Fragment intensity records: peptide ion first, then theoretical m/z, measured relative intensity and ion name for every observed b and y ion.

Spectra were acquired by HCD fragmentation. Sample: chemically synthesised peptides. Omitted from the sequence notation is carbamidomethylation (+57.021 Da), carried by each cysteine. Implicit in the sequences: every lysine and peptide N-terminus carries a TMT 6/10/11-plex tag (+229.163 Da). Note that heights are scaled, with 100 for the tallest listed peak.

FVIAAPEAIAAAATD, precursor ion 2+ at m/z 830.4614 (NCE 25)
235.092 17 y2
306.130 11 y3
377.167 6 y4
448.204 11 y5
476.307 11 b2
519.241 11 y6
589.391 11 b3
660.428 17 b4
731.465 100 b5
957.561 17 b7
1028.598 72 b8
1141.682 44 b9
1212.719 39 b10
1283.756 33 b11
1354.793 17 b12

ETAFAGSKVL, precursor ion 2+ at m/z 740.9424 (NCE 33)
231.170 3 y2
359.213 64 b1
460.260 29 b2
531.298 37 b3
588.428 9 y3
625.861 83 b8^2+
675.395 100 b9^2+
678.366 34 b4
732.482 45 y5
749.403 26 b5
803.519 28 y6
806.425 7 b6
893.457 5 b7
950.587 19 y7
1021.624 13 y8
1122.672 21 y9

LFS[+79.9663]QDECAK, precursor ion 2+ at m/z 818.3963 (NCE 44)
343.254 100 b1
376.276 80 y1
447.313 29 y2
490.323 26 b2
607.344 25 y3
736.386 26 y4
851.413 9 y5

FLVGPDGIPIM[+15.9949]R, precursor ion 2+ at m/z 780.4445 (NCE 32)
175.119 25 y1
322.154 1 y2
377.239 71 b1
490.323 90 b2
532.291 15 y4
589.391 92 b3
646.413 35 b4
702.397 59 y6
817.424 1 y7
858.492 100 b6
914.476 12 y8
915.514 26 b7
971.498 36 y9
1028.598 63 b8
1070.566 18 y10
1125.651 1 b9
1183.650 13 y11
1238.735 6 b10
1385.770 3 b11

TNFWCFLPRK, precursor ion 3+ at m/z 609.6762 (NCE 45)
315.218 9 y3^2+
331.218 25 b1
371.760 2 y4^2+
376.276 78 y1
445.261 66 b2
592.329 100 b3
618.350 7 y7^2+
629.430 15 y3
691.884 3 y8^2+
742.514 5 y4
748.905 4 y9^2+
778.409 42 b4
889.582 11 y5
938.439 37 b5
1049.613 19 y6
1085.508 10 b6
1198.592 3 b7
1235.692 11 y7
1382.760 3 y8
1496.803 5 y9